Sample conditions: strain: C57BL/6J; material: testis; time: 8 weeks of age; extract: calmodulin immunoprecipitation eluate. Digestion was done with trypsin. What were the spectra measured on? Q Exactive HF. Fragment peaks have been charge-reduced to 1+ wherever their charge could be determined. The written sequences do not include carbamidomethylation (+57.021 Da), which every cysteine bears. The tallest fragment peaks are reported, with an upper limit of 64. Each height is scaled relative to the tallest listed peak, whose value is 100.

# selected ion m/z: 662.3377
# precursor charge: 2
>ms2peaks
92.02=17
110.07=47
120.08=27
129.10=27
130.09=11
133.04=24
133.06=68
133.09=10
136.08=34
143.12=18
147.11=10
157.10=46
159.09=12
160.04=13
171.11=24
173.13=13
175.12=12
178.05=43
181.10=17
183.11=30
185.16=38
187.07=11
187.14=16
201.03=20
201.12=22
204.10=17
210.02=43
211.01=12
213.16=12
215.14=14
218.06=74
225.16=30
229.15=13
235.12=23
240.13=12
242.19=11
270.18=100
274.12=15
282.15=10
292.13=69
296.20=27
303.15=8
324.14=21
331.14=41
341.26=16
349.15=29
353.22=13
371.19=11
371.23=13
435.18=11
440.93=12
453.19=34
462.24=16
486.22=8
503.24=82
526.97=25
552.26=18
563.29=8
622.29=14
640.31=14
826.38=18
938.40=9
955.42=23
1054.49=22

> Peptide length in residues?
It contains 12 residues.

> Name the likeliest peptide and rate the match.
* VGLVEWHPTTAN - near certain, 99%

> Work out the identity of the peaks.
imm. H = 110.07, a2 = 129.10, y1 = 133.06, b2 = 157.10, imm. W = 159.09, y2-NH3 = 187.07, y2 = 204.10, a3 = 242.19, b3 = 270.18, PTTA internal = 371.19, EWH-H2O internal = 435.18, EWH internal = 453.19, y5-NH3 = 486.22, y5 = 503.24, VEWH internal = 552.26, y6-H2O = 622.29, y6 = 640.31, y7 = 826.38, y8-NH3 = 938.40, y8 = 955.42, y9 = 1054.49

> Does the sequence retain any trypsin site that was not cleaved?
None.

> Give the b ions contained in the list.
b2 and b3.

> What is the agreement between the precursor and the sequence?
A theoretical m/z of 662.3382 puts the error at -0.8 ppm.